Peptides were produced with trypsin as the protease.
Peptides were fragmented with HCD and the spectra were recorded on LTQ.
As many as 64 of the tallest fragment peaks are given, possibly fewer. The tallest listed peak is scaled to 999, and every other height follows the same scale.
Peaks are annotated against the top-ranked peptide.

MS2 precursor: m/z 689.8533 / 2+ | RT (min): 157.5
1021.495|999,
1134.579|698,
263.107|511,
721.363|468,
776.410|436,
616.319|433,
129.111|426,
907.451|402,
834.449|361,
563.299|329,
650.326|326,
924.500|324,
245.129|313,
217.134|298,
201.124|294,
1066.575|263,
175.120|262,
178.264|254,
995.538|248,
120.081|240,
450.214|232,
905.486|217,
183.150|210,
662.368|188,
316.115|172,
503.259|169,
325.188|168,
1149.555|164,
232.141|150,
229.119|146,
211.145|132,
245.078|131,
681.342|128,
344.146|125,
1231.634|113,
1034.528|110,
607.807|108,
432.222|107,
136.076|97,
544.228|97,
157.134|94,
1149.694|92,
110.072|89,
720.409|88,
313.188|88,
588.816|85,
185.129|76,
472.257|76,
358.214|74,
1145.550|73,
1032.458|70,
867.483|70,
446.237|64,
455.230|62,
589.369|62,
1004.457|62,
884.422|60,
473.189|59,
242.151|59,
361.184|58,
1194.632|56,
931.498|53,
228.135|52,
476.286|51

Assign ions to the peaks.
175.120 = y1, 232.141 = y2, 450.214 = y4, 563.299 = y5, 662.368 = y6, 776.410 = y7, 907.451 = y8, 1021.495 = y9, 1134.579 = y10, 1231.634 = y11, 616.319 = y11^2+, 245.129 = b2, 358.214 = b3, 472.257 = b4, 607.807 = y11-17^2+, 455.230 = b4-17, 217.134 = a2, 681.342 = precursor-17^2+, 183.150 = int. PL-28, 201.124 = int. LS, 211.145 = int. PL, 228.135 = int. LN, 325.188 = int. PLN, 120.081 = imm F

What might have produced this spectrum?
FPLNMNVLSMGR (confident, 99%)